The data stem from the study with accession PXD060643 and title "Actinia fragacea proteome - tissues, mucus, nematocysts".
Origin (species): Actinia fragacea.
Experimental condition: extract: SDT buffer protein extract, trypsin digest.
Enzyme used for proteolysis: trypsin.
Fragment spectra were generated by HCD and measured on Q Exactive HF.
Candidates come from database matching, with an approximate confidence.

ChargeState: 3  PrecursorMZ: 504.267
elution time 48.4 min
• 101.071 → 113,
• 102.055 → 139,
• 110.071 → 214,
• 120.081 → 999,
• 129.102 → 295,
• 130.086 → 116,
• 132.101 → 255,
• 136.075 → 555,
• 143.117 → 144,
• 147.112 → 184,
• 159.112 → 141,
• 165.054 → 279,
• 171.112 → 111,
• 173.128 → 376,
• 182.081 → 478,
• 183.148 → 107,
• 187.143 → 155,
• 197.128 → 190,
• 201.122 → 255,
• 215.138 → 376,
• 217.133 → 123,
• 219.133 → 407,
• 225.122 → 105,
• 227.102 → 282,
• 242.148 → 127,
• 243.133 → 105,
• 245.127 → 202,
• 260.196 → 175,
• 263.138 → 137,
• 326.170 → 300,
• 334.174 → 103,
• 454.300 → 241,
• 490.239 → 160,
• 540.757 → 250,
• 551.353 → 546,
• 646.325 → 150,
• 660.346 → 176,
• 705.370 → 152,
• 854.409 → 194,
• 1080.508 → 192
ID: KNHPYDVPEVISL, probability 85% or none of these, probability 15%
Molecular formula: C69H107N17O21
Theoretical neutral mass: 1509.7827 Da
Share of listed intensity explained: 29%
Bonds covered: 4 of 12
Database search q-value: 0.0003
From protein: Protein CutA homolog (LOC116297729, A0A6P8I2X6)
Specificity: one end was not made by the enzyme
Annotated peaks: immonium E = 102.055; immonium H = 110.071; y1 = 132.101; immonium Y = 136.075; y2-H2O = 201.122; y2 = 219.133; int(VPE) = 326.170; b9++ = 540.757; b7 = 854.409; b9 = 1080.508